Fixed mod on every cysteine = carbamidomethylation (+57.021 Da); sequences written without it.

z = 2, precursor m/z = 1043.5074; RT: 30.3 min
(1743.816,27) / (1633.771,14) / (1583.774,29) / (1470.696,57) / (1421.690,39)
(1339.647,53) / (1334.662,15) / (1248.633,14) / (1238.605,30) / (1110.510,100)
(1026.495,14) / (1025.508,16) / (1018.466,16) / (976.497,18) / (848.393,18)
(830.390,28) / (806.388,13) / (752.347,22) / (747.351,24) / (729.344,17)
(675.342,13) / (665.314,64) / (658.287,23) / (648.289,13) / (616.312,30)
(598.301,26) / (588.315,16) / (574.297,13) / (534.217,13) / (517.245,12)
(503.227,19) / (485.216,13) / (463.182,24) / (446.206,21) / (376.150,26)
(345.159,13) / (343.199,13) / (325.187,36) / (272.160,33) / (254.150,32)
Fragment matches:
y6 665.314
y7 752.347
y11 1110.510
y12 1238.605
y13 1339.647
y14 1470.696
y15 1583.774
y16 1743.816
b3 272.160
b4 343.199
b5 503.227
b6 616.312
b7 747.351
b8 848.393
b9 976.497
b13 1334.662
b14 1421.690
b16 1633.771
b3-H2O 254.150
b4-H2O 325.187
b5-H2O 485.216
b6-H2O 598.301
b7-H2O 729.344
b8-H2O 830.390
a6 588.315
internal ACL 345.159
internal PDY 376.150
internal TACL 446.206
internal SPDY 463.182
internal PDYSA 534.217
Candidates: {"VATACLMTKPGGFSPDYSAL": "secure, 99%"}
PTMs: only the fixed ones
Elemental formula: C92H144N22O29S2
Monoisotopic mass: 2084.9911 Da
Organism: Myxococcus xanthus
Observed mass: 2085.000 Da
Specificity: one end was not made by the enzyme
Stretches of unproven order: V1-T3, P10-F13, P15-D16, Y17-L20

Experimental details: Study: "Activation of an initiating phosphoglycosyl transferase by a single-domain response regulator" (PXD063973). Sample species: Myxococcus xanthus DK 1622. Conditions of this sample: strain: DK1622 background; material: cells. The proteins had been digested by trypsin. Instrument: Orbitrap Exploris 480, HCD.